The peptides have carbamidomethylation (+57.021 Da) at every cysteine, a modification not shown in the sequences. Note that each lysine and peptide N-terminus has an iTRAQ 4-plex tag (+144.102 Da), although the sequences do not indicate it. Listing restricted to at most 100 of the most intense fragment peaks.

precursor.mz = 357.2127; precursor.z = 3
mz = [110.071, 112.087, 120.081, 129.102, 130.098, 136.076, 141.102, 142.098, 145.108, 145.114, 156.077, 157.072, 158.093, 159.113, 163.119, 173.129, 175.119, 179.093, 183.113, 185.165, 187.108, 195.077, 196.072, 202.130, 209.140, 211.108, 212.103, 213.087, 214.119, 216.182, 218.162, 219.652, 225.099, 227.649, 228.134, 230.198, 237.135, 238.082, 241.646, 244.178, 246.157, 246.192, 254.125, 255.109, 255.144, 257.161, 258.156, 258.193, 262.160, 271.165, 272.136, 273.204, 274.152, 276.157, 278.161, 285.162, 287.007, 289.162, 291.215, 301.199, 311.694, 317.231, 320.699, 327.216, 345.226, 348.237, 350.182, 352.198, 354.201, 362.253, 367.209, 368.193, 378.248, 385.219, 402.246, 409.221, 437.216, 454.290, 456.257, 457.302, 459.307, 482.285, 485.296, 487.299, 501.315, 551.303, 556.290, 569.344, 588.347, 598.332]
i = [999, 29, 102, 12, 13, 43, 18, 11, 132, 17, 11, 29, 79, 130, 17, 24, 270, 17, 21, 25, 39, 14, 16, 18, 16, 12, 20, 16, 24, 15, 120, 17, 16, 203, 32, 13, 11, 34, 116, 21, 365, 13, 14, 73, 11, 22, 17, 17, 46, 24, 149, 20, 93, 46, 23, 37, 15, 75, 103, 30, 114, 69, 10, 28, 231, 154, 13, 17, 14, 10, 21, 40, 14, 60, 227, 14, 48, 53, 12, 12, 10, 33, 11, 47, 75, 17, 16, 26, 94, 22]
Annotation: 175.119 y1 +R; 289.162 y2 +N; 402.246 y3 +I; 501.315 y4 +V; 588.347 y5 +S; 246.157 b1 +T; 345.226 b2 +V; 482.285 b3 +H; 241.646 b3++; 285.162 b4++ +S; 158.093 y1-NH3; 272.136 y2-NH3; 385.219 y3-NH3; 354.201 y6-H2O++; 327.216 b2-H2O; 551.303 b4-H2O; 276.157 b4-H2O++; 218.162 a1; 317.231 a2; 454.290 a3; 159.113 internal SV-CO; 187.108 internal SV; 209.140 internal VH-CO; 225.099 internal HS; 228.134 internal IN; 237.135 internal VH; 110.071 immonium H; 112.087 immonium R-NH3; 145.108 intact tag
ID: TVHSVINR - 0.70; or TVHSVLNR - 0.30

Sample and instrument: Origin (species): Mus musculus. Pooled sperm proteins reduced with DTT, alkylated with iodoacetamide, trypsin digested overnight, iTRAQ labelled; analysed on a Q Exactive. enzyme=trypsin. Acquisition instrument: Q Exactive.